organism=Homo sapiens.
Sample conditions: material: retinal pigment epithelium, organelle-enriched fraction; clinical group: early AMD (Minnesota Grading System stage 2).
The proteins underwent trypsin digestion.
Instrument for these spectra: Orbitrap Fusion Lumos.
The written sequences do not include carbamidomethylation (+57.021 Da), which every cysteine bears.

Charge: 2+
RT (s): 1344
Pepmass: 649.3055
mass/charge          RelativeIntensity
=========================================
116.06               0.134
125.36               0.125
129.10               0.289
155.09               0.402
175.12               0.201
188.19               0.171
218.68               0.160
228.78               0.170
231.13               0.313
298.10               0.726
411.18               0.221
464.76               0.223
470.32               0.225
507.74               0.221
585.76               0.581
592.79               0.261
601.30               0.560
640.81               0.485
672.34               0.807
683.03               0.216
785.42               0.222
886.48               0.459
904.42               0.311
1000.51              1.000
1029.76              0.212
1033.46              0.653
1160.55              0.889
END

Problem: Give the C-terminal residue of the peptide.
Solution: Arginine (R)

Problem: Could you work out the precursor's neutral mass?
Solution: With 1.00728 as the proton mass, (m/z − 1.00728) × 2 = 1296.596 Da.

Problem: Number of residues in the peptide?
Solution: Peptide length = 12 residues.

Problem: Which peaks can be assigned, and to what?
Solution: 175.12 y1, 298.10 b2, 601.30 y6, 672.34 y7, 785.42 y8, 886.48 y9, 1000.51 y10, 1160.55 y11

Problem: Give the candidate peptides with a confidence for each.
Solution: HCNTIAPNAGSR (prob. 0.99)